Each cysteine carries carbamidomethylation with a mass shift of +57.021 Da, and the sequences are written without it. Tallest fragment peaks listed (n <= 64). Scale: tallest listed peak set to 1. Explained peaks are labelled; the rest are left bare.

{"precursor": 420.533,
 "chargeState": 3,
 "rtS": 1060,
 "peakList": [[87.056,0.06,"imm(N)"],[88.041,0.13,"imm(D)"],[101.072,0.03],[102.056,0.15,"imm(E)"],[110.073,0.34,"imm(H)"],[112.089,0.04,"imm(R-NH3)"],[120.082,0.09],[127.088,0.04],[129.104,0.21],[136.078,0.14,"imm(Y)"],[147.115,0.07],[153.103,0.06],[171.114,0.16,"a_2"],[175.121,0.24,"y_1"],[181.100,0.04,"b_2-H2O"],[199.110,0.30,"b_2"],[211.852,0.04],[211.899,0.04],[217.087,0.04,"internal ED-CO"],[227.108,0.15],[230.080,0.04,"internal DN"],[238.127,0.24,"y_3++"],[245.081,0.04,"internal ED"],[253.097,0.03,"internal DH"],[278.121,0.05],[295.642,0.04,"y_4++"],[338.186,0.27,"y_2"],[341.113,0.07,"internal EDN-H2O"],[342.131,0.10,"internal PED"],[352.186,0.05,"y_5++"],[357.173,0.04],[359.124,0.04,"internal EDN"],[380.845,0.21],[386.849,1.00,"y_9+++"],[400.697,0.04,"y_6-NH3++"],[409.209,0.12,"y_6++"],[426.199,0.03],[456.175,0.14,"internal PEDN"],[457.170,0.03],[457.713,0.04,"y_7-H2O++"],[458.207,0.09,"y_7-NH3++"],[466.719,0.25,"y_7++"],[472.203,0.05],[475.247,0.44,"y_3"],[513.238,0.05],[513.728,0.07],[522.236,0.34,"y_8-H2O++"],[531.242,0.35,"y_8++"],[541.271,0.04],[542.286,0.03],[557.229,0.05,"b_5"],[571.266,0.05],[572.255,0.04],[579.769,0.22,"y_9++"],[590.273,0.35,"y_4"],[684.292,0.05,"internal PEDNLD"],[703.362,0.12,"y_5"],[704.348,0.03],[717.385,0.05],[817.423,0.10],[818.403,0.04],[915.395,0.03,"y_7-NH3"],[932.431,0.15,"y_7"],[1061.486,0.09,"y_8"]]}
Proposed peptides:
#1 TPEDNLDHYR	99%
Chemical formula: C53H78N16O20 | From protein: Dipeptidyl peptidase 4 (DPP4, P27487) | Residues: 675-684 | Species: Homo sapiens | Precursor neutral mass: 1258.577 Da | Stretches of unproven order: none

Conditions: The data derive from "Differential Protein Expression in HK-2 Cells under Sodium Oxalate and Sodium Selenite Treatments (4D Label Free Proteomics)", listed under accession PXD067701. Sample origin: Homo sapiens. Proteins were cut into peptides with trypsin. Acquisition details: instrument Q Exactive, fragmentation HCD.